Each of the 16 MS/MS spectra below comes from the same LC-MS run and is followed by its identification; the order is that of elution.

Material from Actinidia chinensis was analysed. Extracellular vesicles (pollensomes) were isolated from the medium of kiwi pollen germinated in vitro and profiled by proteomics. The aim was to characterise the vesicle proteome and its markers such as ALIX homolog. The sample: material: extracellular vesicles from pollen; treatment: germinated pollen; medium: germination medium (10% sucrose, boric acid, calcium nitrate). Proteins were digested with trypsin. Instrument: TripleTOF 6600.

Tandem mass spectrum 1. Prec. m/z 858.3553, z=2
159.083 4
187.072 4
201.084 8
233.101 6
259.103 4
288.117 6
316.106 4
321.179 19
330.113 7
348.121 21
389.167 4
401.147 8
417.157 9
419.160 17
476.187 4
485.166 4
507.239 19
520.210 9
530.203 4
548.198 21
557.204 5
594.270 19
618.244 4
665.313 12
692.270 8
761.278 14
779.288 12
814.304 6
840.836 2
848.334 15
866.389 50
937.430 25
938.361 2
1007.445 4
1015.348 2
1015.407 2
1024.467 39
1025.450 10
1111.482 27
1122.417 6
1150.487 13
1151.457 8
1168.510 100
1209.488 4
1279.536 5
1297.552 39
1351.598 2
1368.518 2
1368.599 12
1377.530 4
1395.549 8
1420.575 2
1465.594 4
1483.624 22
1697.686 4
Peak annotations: 321.179 y3 | 507.239 y5 | 594.270 y6 | 665.313 y7 | 866.389 y9 | 937.430 y10 | 1024.467 y11 | 1111.482 y12 | 1168.510 y13 | 1297.552 y14 | 1368.599 y15 | 1483.624 y16 | 348.121 b3 | 419.160 b4 | 548.198 b5 | 779.288 b8 | 1122.417 b12 | 1209.488 b13 | 1395.549 b15 | 1007.445 y11-NH3 | 1150.487 y13-H2O | 1279.536 y14-H2O | 1465.594 y16-H2O | 330.113 b3-H2O | 401.147 b4-H2O | 761.278 b8-H2O | 1377.530 b15-H2O | 520.210 a5 | 187.072 internal-DA
Best candidate: MTDAEGSSASNASGESSK 99%
Mods: none

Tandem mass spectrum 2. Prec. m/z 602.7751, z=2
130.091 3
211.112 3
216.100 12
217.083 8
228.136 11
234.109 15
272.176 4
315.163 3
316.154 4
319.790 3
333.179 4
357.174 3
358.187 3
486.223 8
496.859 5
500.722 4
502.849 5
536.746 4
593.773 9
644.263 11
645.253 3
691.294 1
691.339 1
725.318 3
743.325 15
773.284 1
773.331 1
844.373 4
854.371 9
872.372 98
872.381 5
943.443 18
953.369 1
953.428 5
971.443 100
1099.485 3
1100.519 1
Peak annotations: 234.109 y2 | 333.179 y3 | 644.263 b6 | 743.325 b7 | 872.372 b8 | 971.443 b9 | 486.223 b9++ | 1099.485 b10 | 216.100 y2-H2O | 217.083 y2-NH3 | 315.163 y3-H2O | 316.154 y3-NH3 | 773.331 y8-NH3 | 725.318 b7-H2O | 854.371 b8-H2O | 953.428 b9-H2O | 844.373 a8 | 943.443 a9 | 593.773 p-H2O++ | 357.174 internal-EVQ
Best candidate: EREGGDVEVQS 99%
Mods: none

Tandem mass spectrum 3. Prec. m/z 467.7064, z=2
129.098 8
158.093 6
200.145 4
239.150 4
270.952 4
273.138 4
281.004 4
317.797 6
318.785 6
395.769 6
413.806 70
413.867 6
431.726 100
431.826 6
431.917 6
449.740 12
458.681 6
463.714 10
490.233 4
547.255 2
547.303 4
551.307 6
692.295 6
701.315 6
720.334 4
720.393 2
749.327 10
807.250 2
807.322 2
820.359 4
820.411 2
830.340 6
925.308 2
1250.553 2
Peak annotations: 490.233 y3 | 692.295 y5 | 749.327 y6 | 820.359 y7 | 158.093 a2
Best candidate: NAGSDEWR 90%
Mods: none

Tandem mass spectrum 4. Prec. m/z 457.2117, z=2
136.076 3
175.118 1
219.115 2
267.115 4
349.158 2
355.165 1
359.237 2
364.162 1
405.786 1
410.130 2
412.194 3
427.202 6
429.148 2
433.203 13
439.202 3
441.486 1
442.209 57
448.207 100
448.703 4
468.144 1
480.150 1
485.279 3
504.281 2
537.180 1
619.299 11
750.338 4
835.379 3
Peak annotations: 175.118 y1 | 504.281 y4 | 619.299 y5 | 750.338 y6 | 410.130 b3 | 267.115 a2 | 448.207 p-H2O++ | 448.703 p-NH3++ | 136.076 imm(Y)
Best candidate: YMDSEIR 90%
Mods: none

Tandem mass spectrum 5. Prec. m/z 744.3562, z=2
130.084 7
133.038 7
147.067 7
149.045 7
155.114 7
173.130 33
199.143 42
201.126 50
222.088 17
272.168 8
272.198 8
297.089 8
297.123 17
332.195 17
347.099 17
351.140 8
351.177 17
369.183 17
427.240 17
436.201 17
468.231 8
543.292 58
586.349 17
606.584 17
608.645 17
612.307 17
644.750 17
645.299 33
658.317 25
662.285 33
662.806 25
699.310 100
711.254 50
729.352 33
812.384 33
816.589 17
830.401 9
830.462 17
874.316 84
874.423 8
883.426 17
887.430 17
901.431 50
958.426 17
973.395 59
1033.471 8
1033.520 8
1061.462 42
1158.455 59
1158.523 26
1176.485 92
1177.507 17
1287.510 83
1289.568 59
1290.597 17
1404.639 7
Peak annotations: 332.195 y3 | 729.352 y7 | 901.431 y9 | 1061.462 y10 | 1176.485 y11 | 1289.568 y12 | 199.143 b2 | 658.317 b6 | 830.401 b8 | 130.084 y1-NH3 | 883.426 y9-H2O | 812.384 b8-H2O | 347.099 internal-DC(cam)A
Best candidate: VVIDC(cam)ATADPNGQK 90%
Mods: carbamidomethylation on C5

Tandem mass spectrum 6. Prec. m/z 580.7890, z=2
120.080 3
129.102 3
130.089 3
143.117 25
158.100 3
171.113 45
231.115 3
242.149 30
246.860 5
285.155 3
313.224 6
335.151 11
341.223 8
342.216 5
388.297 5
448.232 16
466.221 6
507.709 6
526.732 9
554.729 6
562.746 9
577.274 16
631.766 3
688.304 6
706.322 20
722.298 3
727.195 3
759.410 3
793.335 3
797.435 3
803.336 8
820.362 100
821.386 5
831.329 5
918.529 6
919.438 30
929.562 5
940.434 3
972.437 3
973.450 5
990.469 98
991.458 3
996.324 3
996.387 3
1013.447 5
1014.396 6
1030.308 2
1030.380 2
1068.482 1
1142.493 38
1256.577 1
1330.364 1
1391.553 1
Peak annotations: 335.151 y2 | 448.232 y3 | 577.274 y4 | 706.322 y5 | 820.362 y6 | 919.438 y7 | 990.469 y8 | 171.113 b2 | 242.149 b3 | 341.223 b4 | 688.304 y5-H2O | 803.336 y6-NH3 | 973.450 y8-NH3 | 143.117 a2 | 313.224 a4 | 285.155 internal-AVN
Best candidate: AVAVNEEIC(cam)R 99%
Mods: carbamidomethylation on C9

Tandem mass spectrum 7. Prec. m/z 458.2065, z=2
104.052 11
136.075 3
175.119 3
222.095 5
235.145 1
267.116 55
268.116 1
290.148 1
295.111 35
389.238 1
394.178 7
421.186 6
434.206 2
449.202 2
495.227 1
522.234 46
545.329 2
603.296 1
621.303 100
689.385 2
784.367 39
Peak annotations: 175.119 y1 | 290.148 y2 | 421.186 y3 | 522.234 y4 | 621.303 y5 | 784.367 y6 | 295.111 b2 | 394.178 b3 | 495.227 b4 | 603.296 y5-H2O | 267.116 a2 | 449.202 p-H2O++ | 104.052 imm(M) | 136.075 imm(Y)
Best candidate: MYVTMDR 99%
Mods: none

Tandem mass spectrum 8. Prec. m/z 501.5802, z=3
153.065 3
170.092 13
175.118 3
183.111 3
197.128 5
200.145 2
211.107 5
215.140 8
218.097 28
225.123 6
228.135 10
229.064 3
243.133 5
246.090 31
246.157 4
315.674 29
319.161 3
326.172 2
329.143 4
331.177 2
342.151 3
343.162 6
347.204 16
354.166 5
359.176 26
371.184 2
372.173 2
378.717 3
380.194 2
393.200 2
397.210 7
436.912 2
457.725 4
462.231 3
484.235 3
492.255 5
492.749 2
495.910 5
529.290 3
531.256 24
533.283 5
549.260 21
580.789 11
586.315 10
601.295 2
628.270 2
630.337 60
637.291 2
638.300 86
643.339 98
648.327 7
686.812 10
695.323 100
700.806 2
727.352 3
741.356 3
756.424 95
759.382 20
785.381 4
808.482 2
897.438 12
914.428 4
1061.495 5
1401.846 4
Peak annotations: 175.118 y1 | 347.204 y3 | 462.231 y4 | 549.260 y5 | 648.327 y6 | 785.381 y7 | 393.200 y7++ | 914.428 y8 | 457.725 y8++ | 1061.495 y9 | 531.256 y9++ | 580.789 y10++ | 638.300 y11++ | 695.323 y12++ | 228.135 b2 | 343.162 b3 | 686.812 y12-NH3++ | 211.107 b2-NH3 | 495.910 p-NH3+++ | 329.143 internal-NDV
Best candidate: INDVFEHVSDATR 99%
Mods: none
Apparently also in the isolation window: NMLGGPLGDK, charge 2, m/z 501.26; its peaks: 246.090 b2 | 319.161 y3 | 359.176 b3 | 643.339 y7 | 756.424 y8

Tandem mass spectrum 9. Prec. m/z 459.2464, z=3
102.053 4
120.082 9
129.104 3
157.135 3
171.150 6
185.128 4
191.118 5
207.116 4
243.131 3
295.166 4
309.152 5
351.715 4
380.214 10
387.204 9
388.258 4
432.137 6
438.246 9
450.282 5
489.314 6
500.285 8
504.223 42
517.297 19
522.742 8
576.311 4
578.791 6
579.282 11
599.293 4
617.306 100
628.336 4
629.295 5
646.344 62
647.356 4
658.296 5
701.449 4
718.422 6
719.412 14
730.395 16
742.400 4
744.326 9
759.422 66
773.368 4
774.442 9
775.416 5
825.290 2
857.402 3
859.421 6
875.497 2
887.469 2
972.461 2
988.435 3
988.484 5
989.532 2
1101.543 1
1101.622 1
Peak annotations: 388.258 y3 | 517.297 y4 | 646.344 y5 | 759.422 y6 | 380.214 y6++ | 504.223 b5 | 617.306 b6 | 309.152 b6++ | 730.395 b7 | 859.421 b8 | 988.484 b9 | 1101.543 b10 | 628.336 y5-H2O | 742.400 y6-NH3 | 599.293 b6-H2O | 243.131 internal-LE | 102.053 imm(E)
Best candidate: KGTC(cam)GLLEEIQK 99%
Mods: carbamidomethylation on C4

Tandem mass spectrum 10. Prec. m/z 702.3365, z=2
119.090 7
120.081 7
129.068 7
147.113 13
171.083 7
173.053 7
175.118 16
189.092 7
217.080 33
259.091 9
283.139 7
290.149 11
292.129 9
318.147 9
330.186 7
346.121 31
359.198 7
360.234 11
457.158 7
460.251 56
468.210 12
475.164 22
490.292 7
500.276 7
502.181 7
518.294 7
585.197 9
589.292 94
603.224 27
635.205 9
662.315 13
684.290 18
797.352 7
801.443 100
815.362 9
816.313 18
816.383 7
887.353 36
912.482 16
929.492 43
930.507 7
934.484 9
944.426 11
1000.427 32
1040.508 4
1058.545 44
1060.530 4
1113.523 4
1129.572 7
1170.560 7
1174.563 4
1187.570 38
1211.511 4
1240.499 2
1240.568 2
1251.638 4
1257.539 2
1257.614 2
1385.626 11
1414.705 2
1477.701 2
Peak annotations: 175.118 y1 | 290.149 y2 | 460.251 y4 | 589.292 y5 | 801.443 y7 | 929.492 y8 | 1058.545 y9 | 1187.570 y10 | 217.080 b2 | 346.121 b3 | 475.164 b4 | 603.224 b5 | 815.362 b7 | 944.426 b8 | 912.482 y8-NH3 | 1170.560 y10-NH3 | 457.158 b4-H2O | 684.290 b6-H2O | 797.352 b7-H2O | 259.091 internal-EE
Best candidate: TDEEQVIEGLDR 99%
Mods: none

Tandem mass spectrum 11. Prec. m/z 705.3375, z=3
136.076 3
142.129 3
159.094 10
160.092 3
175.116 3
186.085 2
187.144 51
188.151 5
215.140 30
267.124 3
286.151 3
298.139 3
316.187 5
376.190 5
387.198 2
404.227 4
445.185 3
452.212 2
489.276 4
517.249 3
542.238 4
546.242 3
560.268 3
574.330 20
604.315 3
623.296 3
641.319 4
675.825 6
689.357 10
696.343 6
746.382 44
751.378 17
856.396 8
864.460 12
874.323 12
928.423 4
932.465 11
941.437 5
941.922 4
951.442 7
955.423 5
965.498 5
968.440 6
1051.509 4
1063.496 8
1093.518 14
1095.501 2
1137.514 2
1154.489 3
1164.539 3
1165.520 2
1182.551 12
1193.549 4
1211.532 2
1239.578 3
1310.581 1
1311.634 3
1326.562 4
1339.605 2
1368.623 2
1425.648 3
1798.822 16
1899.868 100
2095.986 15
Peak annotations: 175.116 y1 | 404.227 y3 | 574.330 y5 | 689.357 y6 | 746.382 y7 | 932.465 y8 | 1063.496 y9 | 1339.605 y11 | 856.396 y14++ | 1798.822 y15 | 1899.868 y16 | 215.140 b2 | 316.187 b3 | 1051.509 b9 | 1182.551 b10 | 1368.623 b11 | 1425.648 b12 | 387.198 y3-NH3 | 941.437 y16-H2O++ | 941.922 y16-NH3++ | 517.249 b9-H2O++ | 1164.539 b10-H2O | 1165.520 b10-NH3 | 187.144 a2 | 159.094 imm(W)
Best candidate: TLTSTDRFEMWGDGLQTR 99%
Mods: none

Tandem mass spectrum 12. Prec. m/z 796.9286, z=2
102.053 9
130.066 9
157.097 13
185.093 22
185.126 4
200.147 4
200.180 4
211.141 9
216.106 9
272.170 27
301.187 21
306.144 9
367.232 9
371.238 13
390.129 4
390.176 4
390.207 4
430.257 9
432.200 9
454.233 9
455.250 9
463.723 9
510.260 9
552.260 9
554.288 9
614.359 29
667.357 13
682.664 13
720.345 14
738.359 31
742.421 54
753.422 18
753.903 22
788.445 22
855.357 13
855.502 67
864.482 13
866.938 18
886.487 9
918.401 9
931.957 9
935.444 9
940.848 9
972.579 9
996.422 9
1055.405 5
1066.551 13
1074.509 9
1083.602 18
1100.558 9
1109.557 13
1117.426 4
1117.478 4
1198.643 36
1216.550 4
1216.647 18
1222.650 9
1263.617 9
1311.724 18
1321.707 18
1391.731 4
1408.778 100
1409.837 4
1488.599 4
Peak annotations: 272.170 y2 | 371.238 y3 | 614.359 y6 | 742.421 y7 | 855.502 y8 | 1083.602 y10 | 1198.643 y11 | 1311.724 y12 | 1408.778 y13 | 753.422 y14++ | 185.093 b2 | 510.260 b5 | 738.359 b7 | 1066.551 b10 | 1222.650 b12 | 1321.707 b13 | 1391.731 y13-NH3 | 720.345 b7-H2O | 157.097 a2
Best candidate: SPPIDEVIQSGVVPR 90%
Mods: none

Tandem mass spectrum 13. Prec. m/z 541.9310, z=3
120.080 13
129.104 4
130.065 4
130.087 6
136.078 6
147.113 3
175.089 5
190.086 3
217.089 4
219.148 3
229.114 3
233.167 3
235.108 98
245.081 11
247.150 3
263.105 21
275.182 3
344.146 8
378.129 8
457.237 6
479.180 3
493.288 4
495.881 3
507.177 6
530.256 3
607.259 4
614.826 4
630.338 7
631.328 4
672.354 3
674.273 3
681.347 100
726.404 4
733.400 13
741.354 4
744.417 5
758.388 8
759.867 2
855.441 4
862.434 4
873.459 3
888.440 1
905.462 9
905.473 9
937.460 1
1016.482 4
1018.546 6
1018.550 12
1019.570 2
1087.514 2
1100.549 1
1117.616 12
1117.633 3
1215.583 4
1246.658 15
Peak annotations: 147.113 y1 | 630.338 y5 | 758.388 y6 | 905.462 y7 | 1018.546 y8 | 1117.616 y9 | 1246.658 y10 | 681.347 y11++ | 263.105 b2 | 378.129 b3 | 507.177 b4 | 130.087 y1-NH3 | 888.440 y7-NH3 | 614.826 y10-H2O++ | 235.108 a2 | 479.180 a4 | 344.146 internal-DEV | 120.080 imm(F)
Best candidate: DFDEVLFQHFAQK 99%
Mods: none

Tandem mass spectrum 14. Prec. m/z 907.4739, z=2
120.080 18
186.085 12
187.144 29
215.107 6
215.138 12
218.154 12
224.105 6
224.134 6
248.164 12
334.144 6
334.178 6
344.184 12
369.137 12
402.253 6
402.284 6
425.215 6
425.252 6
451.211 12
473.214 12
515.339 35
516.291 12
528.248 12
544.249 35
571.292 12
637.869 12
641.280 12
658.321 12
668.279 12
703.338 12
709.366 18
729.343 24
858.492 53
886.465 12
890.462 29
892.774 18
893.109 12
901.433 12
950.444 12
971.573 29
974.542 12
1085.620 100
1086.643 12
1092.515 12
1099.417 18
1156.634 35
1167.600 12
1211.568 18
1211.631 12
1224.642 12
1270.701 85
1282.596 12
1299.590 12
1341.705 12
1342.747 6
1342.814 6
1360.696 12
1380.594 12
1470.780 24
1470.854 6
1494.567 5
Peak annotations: 858.492 y8 | 971.573 y9 | 1085.620 y10 | 1270.701 y12 | 1470.780 y14 | 215.138 b2 | 344.184 b3 | 729.343 b7 | 641.280 b6-NH3 | 187.144 a2
Best candidate: TLEEANANLDEVIALAK 90%
Mods: none

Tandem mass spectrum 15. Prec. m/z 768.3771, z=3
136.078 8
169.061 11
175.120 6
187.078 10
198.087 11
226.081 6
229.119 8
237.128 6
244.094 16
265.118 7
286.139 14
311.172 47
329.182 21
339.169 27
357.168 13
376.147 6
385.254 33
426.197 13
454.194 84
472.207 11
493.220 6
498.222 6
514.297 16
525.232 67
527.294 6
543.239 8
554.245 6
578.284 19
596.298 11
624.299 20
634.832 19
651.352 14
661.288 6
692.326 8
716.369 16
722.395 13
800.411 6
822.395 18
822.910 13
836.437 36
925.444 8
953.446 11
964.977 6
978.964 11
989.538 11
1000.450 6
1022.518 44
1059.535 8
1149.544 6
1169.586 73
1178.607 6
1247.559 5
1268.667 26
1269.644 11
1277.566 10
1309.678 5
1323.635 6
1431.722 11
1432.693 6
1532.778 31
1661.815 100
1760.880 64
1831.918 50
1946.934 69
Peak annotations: 175.120 y1 | 385.254 y3 | 514.297 y4 | 651.352 y5 | 722.395 y6 | 836.437 y7 | 1022.518 y8 | 1169.586 y9 | 1268.667 y10 | 634.832 y10++ | 1431.722 y11 | 716.369 y11++ | 1532.778 y12 | 1661.815 y13 | 1760.880 y14 | 1831.918 y15 | 1946.934 y16 | 244.094 b3 | 472.207 b5 | 543.239 b6 | 822.395 y13-H2O++ | 964.977 y16-H2O++ | 169.061 b2-H2O | 226.081 b3-H2O | 339.169 b4-H2O | 454.194 b5-H2O | 525.232 b6-H2O | 624.299 b7-H2O | 229.119 internal-LD | 265.118 internal-TY | 286.139 internal-GLD | 136.078 imm(Y)
Best candidate: EGGLDAVETYVFWNAHEPLR 99%
Mods: none

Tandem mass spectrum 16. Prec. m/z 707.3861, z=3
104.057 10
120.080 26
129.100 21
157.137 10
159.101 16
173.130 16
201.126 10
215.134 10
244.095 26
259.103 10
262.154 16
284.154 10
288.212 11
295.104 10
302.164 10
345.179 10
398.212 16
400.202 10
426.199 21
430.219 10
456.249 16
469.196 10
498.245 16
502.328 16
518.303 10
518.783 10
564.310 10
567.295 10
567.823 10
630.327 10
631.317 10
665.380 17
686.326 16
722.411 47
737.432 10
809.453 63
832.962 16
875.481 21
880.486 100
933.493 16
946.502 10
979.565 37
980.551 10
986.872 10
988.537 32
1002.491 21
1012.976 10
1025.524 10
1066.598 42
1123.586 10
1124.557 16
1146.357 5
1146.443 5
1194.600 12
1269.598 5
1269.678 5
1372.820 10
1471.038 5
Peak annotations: 809.453 y7 | 880.486 y8 | 979.565 y9 | 1066.598 y10 | 832.962 y15++ | 244.095 b2 | 456.249 b4 | 1123.586 b10-H2O | 345.179 internal-SVAS
Best candidate: DQLVTPWTISVASGYTLLR 90%
Mods: none